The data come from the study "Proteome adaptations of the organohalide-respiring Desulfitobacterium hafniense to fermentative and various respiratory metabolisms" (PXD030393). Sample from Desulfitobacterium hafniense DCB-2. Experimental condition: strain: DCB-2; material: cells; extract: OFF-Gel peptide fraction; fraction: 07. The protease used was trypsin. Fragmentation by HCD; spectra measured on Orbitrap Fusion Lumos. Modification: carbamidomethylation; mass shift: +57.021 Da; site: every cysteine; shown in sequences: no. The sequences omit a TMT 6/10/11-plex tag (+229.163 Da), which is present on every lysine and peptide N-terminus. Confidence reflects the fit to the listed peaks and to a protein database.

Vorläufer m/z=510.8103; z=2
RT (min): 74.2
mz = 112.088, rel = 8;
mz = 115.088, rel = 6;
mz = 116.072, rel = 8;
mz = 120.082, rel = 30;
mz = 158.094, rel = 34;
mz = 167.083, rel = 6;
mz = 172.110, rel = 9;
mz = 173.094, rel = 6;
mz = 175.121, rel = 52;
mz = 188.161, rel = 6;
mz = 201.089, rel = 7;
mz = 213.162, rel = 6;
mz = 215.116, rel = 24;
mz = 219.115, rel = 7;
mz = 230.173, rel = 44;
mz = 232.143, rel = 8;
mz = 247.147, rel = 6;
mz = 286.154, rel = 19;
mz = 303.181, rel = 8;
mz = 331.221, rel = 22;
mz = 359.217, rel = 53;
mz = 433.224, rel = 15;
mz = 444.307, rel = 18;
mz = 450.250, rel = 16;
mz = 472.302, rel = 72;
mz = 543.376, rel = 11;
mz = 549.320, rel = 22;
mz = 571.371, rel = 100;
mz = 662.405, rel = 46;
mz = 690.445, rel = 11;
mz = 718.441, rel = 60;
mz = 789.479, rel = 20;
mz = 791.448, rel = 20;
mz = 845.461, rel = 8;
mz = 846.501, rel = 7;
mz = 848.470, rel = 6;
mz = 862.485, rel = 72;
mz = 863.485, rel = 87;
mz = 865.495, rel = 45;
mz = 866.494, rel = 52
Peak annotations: 175.121 [y1+ +R] | 232.143 [y2+ +G] | 303.181 [y3+ +A] | 450.250 [y4+ +F] | 549.320 [y5+ +V] | 662.405 [y6+ +I] | 359.217 [b1+ +E] | 472.302 [b2+ +I] | 571.371 [b3+ +V] | 718.441 [b4+ +F] | 789.479 [b5+ +A] | 846.501 [b6+ +G] | 158.094 [y1-NH3+] | 215.116 [y2-NH3+] | 286.154 [y3-NH3+] | 433.224 [y4-NH3+] | 331.221 [a1+] | 444.307 [a2+] | 543.376 [a3+] | 690.445 [a4+] | 213.162 [internal IV] | 219.115 [internal FA] | 247.147 [internal VF] | 112.088 [R-NH3 immonium] | 120.082 [F immonium] | 230.173 [intact tag]
Likeliest peptide: EIVFAGR [99%]
Error: +9.2 ppm
Explained intensity: 68%
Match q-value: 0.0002
Source protein: NUDIX hydrolase (Dhaf_3464, B8FQ21)